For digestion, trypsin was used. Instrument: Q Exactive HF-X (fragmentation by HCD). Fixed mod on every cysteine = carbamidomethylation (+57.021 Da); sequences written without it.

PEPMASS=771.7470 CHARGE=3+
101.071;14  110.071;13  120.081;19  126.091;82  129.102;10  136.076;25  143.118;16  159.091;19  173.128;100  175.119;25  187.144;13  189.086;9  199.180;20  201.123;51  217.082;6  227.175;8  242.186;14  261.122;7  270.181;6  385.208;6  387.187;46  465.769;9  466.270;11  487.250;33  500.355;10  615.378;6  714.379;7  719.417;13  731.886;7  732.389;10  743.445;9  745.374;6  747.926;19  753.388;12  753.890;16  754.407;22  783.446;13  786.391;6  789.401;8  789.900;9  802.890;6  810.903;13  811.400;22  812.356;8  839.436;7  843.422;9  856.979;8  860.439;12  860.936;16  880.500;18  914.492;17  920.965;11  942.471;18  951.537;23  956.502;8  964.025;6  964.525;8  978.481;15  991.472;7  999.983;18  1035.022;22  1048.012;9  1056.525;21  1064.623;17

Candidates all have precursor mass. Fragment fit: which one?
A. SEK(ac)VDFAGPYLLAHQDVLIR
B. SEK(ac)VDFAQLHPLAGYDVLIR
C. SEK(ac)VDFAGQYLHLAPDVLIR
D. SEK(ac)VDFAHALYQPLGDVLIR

Best fit: A

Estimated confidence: 99%
What each peak is: 175.119 [y1] | 500.355 [y4] | 615.378 [y5] | 743.445 [y6] | 880.500 [y7] | 951.537 [y8] | 1064.623 [y9] | 719.417 [y12^2] | 747.926 [y13^2] | 783.446 [y14^2] | 856.979 [y15^2] | 914.492 [y16^2] | 964.025 [y17^2] | 217.082 [b2] | 387.187 [b3] | 189.086 [a2] | 385.208 [int(K(ac)VD)] | 101.071 [imm. Q] | 110.071 [imm. H] | 120.081 [imm. F] | 126.091 [imm. K(ac)-NH3] | 136.076 [imm. Y] | 143.118 [imm. K(ac)] | 964.525 [y17^2 M+1]